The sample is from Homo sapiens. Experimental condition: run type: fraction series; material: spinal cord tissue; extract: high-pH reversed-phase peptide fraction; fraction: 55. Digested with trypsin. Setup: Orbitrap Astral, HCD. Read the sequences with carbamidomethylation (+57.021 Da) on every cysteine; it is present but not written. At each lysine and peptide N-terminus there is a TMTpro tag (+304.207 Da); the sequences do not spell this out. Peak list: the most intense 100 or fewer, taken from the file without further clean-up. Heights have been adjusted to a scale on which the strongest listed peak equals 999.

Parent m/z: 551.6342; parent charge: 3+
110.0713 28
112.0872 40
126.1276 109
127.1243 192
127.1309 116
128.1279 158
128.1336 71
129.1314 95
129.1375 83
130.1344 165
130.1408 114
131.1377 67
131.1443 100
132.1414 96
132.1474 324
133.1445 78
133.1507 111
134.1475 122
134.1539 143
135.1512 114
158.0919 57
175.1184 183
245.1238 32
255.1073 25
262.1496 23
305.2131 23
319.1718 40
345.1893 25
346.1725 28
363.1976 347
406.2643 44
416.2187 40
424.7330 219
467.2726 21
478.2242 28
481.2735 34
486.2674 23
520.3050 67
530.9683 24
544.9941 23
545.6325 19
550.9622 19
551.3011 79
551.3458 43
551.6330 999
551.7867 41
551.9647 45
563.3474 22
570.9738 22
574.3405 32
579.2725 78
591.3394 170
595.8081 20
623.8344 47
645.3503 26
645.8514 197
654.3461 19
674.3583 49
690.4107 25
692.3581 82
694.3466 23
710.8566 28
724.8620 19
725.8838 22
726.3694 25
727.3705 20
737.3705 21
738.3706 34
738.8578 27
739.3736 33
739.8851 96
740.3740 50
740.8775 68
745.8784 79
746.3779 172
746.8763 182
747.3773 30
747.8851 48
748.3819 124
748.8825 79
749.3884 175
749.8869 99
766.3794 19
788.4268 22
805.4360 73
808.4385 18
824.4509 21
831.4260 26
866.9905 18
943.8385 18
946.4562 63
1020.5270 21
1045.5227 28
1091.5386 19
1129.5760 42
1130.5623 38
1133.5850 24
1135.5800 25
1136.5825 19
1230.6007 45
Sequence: TGGAVDRLTDTSR [confident]
Modifications: only the fixed ones; Chemical formula: C61[13C]7H118N20[15N]2O25; Precursor mass error: -0.4 ppm; Matched intensity: 72%; Backbone bonds with an ion: 12 of 12; Taxon: Homo sapiens; Precursor neutral mass: 1651.881 Da; Residues whose order the peaks leave open: none
Fragment ions:
m/z 175.1184: y1+
m/z 262.1496: y2+
m/z 363.1976: y3+
m/z 478.2242: y4+
m/z 579.2725: y5+
m/z 692.3581: y6+
m/z 424.7330: y7++
m/z 1133.5850: y10+
m/z 595.8081: y11++
m/z 406.2643: b1+
m/z 520.3050: b3+
m/z 591.3394: b4+
m/z 690.4107: b5+
m/z 805.4360: b6+
m/z 481.2735: b7++
m/z 645.8514: b10++
m/z 739.8851: b12++
m/z 158.0919: y1-NH3+
m/z 245.1238: y2-NH3+
m/z 345.1893: y3-H2O+
m/z 346.1725: y3-NH3+
m/z 831.4260: y7-NH3+
m/z 416.2187: y7-NH3++
m/z 946.4562: y8-NH3+
m/z 1045.5227: y9-NH3+
m/z 1230.6007: y12-NH3+
m/z 563.3474: a4+
m/z 545.6325: precursor-H2O+++
m/z 551.6330: precursor+++
m/z 486.2674: internal DRLT
m/z 112.0872: imm R-NH3
m/z 305.2131: tag ion
m/z 126.1276: tag reporter
m/z 127.1243: tag reporter
m/z 127.1309: tag reporter
m/z 128.1279: tag reporter
m/z 128.1336: tag reporter
m/z 129.1314: tag reporter
m/z 129.1375: tag reporter
m/z 130.1344: tag reporter
m/z 130.1408: tag reporter
m/z 131.1377: tag reporter
m/z 131.1443: tag reporter
m/z 132.1414: tag reporter
m/z 132.1474: tag reporter
m/z 133.1445: tag reporter
m/z 133.1507: tag reporter
m/z 134.1475: tag reporter
m/z 134.1539: tag reporter
m/z 135.1512: tag reporter
m/z 551.9647: precursor+++ isotope